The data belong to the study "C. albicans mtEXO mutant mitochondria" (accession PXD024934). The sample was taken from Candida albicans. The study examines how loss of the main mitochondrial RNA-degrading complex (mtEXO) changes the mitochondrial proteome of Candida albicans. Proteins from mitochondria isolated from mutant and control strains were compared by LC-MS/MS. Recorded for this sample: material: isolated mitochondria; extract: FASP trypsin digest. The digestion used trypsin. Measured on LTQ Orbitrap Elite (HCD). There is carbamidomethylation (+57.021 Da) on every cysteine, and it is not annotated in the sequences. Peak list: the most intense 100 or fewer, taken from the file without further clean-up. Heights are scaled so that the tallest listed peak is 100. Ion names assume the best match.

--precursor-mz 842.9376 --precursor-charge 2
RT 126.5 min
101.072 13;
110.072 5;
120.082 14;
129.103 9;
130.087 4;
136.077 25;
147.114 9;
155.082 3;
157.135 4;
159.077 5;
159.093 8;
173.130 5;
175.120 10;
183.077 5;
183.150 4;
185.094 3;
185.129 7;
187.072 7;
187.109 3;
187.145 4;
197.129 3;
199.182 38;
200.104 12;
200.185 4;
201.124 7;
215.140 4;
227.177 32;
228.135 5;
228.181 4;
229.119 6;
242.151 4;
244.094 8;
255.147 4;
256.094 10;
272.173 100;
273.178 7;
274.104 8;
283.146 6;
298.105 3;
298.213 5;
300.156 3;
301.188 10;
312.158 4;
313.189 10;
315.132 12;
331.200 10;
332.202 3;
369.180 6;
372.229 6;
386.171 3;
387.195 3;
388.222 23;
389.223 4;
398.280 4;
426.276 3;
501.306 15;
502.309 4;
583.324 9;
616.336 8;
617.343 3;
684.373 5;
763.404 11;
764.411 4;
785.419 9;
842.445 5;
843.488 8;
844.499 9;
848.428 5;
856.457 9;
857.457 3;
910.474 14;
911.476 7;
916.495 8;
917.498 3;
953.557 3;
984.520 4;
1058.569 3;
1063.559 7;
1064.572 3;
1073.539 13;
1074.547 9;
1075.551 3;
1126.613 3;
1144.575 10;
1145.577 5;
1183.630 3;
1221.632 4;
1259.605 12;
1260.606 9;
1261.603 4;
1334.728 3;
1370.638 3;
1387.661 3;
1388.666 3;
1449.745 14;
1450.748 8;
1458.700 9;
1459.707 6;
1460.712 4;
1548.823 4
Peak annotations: 147.114 y1 +K, 331.200 y3 +PS, 388.222 y4 +G, 501.306 y5 +L, 616.336 y6 +D, 763.404 y7 +F, 910.474 y8 +F, 1073.539 y9 +Y, 1144.575 y10 +A, 1259.605 y11 +D, 1387.661 y12 +Q, 1458.700 y13 +A, 227.177 b2 +IL, 298.213 b3 +A, 426.276 b4 +Q, 129.103 y1-H2O, 130.087 y1-NH3, 313.189 y3-H2O, 1370.638 y12-NH3, 199.182 a2, 398.280 a4, 315.132 int. AQD, 386.171 int. AQDA, 101.072 immonium Q, 120.082 immonium F, 136.077 immonium Y, 200.185 a2 13C, 228.181 b2 13C, 332.202 y3 13C, 389.223 y4 13C, 502.309 y5 13C, 617.343 y6 13C, 764.411 y7 13C, 911.476 y8 13C, 1074.547 y9 13C, 1075.551 y9 13C2, 1145.577 y10 13C, 1260.606 y11 13C, 1261.603 y11 13C2, 1388.666 y12 13C, 1459.707 y13 13C, 1460.712 y13 13C2
Shortlist:
* ILAQDAYFFDLGPSK (prob. 99%)
Theoretical neutral mass: 1683.8508 Da
Mass error: +5.8 ppm
Cleavages seen: 12 of 14
Order not fixed by the main ion series: P13-S14